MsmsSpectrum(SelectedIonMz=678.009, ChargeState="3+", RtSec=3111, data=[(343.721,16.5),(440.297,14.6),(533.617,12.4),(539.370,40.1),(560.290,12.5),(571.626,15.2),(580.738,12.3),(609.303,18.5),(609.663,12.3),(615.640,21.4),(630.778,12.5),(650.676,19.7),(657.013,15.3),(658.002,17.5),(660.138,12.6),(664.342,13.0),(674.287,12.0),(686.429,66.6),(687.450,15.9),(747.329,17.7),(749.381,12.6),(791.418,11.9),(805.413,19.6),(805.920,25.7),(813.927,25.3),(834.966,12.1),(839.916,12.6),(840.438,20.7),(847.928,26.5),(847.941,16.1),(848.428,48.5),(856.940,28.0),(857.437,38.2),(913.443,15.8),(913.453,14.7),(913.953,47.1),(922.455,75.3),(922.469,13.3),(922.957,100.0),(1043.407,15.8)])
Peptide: GRLLVFPM(+15.99)DGSHWLSMLG - 45% or GRLLVFPMDGSHWLSM(+15.99)LG - 40%
Same sequence; the site is what is uncertain.
Precursor neutral mass: 2031.005 Da
Ion assignments for the first candidate: 343.721 [b6(2+)], 440.297 [b4], 539.370 [b5], 686.429 [b6], 747.329 [y13(2+)], 847.928 [b15-H2O(2+)], 848.428 [b15-NH3(2+)], 856.940 [b15(2+)], 857.437 [b15(2+) isotope], 913.443 [b16-H2O(2+)], 913.953 [b16-NH3(2+)], 922.455 [b16(2+)], 922.957 [b16(2+) isotope]

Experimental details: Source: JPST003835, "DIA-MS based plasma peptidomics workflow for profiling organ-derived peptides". The sample comes from Mus musculus. Sample conditions: material: liver; extract: endogenous peptide extract. The peptides under study were measured in the absence of a protease digestion step. The measurements were made on timsTOF HT.